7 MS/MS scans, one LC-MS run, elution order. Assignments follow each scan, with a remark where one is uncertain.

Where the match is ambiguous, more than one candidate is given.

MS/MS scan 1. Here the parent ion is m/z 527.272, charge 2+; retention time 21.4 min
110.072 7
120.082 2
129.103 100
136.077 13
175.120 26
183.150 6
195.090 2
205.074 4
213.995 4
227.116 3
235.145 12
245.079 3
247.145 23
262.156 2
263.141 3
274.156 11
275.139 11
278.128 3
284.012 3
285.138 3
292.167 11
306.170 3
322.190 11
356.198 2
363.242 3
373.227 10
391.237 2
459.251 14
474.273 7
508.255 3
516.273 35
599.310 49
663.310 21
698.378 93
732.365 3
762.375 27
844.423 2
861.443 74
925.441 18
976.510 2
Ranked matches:
1. KYVM(ox)GHFR (99%)
Modifications: oxidation on M4 | Bonds covered: 7 of 7 | Precursor neutral mass: 1052.529 Da
Fragment annotation:
ion	m/z
y1	175.120
y2	322.190
y3	459.251
y4	516.273
y5	663.310
y6	762.375
y7	925.441
b2	292.167
b3	391.237
y5-CH4SO	599.310
y6-CH4SO	698.378
y7-CH4SO	861.443
b2-H2O	274.156
b2-NH3	275.139
b3-H2O	373.227
b4-CH4SO	474.273
a3	363.242
immonium H	110.072
immonium F	120.082
immonium Y	136.077

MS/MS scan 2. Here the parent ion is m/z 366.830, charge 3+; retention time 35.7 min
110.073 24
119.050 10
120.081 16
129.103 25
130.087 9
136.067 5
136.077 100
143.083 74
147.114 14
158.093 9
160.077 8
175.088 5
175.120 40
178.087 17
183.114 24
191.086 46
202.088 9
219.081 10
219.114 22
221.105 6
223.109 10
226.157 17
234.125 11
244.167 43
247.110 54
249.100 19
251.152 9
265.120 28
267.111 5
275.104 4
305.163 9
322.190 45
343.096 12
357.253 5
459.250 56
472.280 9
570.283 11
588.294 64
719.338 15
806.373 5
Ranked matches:
1. (ac)-SYSMEHFR (99%)
Modifications: acetylation on the N-terminus | Bonds covered: 6 of 7 | Precursor neutral mass: 1097.468 Da
Fragment annotation:
ion	m/z
y1	175.120
y2	322.190
y3	459.250
y4	588.294
y5	719.338
y6	806.373
y1-NH3	158.093
y2-NH3	305.163
y4-H2O	570.283
b2-H2O	275.104
a2	265.120
int SM-CO	191.086
int SM	219.081
int EH-H2O	249.100
int EH	267.111
immonium H	110.073
immonium F	120.081
immonium Y	136.077

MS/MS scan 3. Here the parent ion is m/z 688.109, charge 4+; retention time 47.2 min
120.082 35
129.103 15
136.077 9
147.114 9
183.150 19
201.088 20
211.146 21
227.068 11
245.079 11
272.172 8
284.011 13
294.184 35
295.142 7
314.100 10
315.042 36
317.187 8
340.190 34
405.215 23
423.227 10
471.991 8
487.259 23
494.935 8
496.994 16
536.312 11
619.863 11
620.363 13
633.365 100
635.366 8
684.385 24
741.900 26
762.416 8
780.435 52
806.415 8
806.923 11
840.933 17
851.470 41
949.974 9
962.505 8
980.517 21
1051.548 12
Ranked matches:
1. RRPVKVYPNGAEDESAEAFPLEFK (99%)
Modifications: none | Bonds covered: 13 of 23 | Precursor neutral mass: 2748.407 Da
Fragment annotation:
ion	m/z
y1	147.114
y2	294.184
y3	423.227
y4	536.312
y5	633.365
y5^2+	317.187
y6	780.435
y7	851.470
y8	980.517
y9	1051.548
b11^2+	619.863
b12^2+	684.385
b13^2+	741.900
b13^3+	494.935
b14^2+	806.415
b17^2+	949.974
y1-H2O	129.103
y3-H2O	405.215
y8-H2O	962.505
b15-H2O^2+	840.933
int PL-CO	183.150
int AE	201.088
int PL	211.146
int ED-H2O	227.068
int ED	245.079
int PLE	340.190
int FPLE	487.259
immonium F	120.082
immonium Y	136.077
b11^2+ 13C	620.363
b14^2+ 13C	806.923

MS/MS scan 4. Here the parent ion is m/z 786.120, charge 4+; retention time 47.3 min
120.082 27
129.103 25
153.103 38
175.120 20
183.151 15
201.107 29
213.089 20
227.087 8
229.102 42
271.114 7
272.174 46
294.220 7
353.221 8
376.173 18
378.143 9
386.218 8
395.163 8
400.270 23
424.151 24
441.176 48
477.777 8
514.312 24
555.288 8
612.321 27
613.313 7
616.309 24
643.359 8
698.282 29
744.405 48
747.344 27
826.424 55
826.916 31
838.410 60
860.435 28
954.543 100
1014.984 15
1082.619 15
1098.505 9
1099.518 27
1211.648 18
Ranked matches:
1. (ac)-AC(cam)KPDLSAETPMFPGNGDEQPLTENPRK (60%)
Precursor neutral mass: 3140.451 Da
Fragment annotation:
ion	m/z
y3	400.270
y4	514.312
y5	643.359
y6	744.405
y8	954.543
y8^2+	477.777
y10	1211.648
y1-H2O	129.103
int PMF	376.173
int PGNGD	441.176
immonium F	120.082

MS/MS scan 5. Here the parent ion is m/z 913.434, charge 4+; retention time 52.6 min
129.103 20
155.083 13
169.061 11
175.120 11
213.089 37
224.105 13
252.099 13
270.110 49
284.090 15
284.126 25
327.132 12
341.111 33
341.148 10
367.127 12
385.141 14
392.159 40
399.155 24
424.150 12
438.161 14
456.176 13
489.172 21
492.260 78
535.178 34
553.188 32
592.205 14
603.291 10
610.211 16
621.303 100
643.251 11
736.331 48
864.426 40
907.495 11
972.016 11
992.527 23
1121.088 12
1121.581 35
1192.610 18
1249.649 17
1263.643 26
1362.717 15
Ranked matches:
1. EGDGPDGPADDGAGAQADLEHSLLVAAEKKDEGPYR (90%)
Modifications: none | Bonds covered: 11 of 35 | Precursor neutral mass: 3649.707 Da
Fragment annotation:
ion	m/z
y1	175.120
y4	492.260
y5	621.303
y6	736.331
y7	864.426
y8	992.527
y10	1192.610
y11	1263.643
y12	1362.717
y20^2+	1121.088
b5	456.176
y5-H2O	603.291
b2-H2O	169.061
b3-H2O	284.090
b4-H2O	341.111
b5-H2O	438.161
b6-H2O	553.188
b7-H2O	610.211
int GP	155.083
int PD	213.089
int DGP	270.110
int PAD	284.126
int GDGP	327.132
int DGPA	341.148
int DGPD	385.141
int PADD	399.155

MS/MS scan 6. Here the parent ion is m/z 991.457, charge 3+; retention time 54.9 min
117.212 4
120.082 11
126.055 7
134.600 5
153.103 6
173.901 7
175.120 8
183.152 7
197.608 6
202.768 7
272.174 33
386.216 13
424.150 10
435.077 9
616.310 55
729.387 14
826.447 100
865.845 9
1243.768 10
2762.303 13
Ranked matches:
1. AC(cam)KPDLSAETPMFPGN(deam)GDEQPLTENPR (55%)
2. AC(cam)KPDLSAETPMFPGNGDEQ(deam)PLTENPR (5%)
Too few site-determining ions to place the modification firmly.
Precursor neutral mass: 2971.349 Da
Fragment annotation for the leading candidate:
ion	m/z
y1	175.120
y2	272.174
y3	386.216
y5	616.310
y6	729.387
y7	826.447
immonium F	120.082

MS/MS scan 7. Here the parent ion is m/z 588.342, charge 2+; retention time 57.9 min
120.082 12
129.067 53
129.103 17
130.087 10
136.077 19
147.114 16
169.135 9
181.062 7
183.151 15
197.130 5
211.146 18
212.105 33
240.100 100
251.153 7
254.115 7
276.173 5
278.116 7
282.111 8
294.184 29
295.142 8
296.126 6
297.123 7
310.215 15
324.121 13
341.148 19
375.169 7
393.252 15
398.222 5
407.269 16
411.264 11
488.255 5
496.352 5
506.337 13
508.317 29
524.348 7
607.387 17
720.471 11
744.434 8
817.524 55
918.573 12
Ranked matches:
1. (ac)-SQTPLVTLFK (99%)
Modifications: acetylation on the N-terminus | Bonds covered: 8 of 9 | Precursor neutral mass: 1174.669 Da
Fragment annotation:
ion	m/z
y1	147.114
y2	294.184
y3	407.269
y4	508.317
y5	607.387
y6	720.471
y7	817.524
y8	918.573
y1-H2O	129.103
y1-NH3	130.087
y2-H2O	276.173
b2-H2O	240.100
b3-H2O	341.148
int PL-CO	183.151
int PL	211.146
int PLV	310.215
int TPLV	411.264
int PLVTL	524.348
immonium F	120.082

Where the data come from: Sampled organism(s): Homo sapiens. Digestion enzyme: trypsin. Ions fragmented via HCD.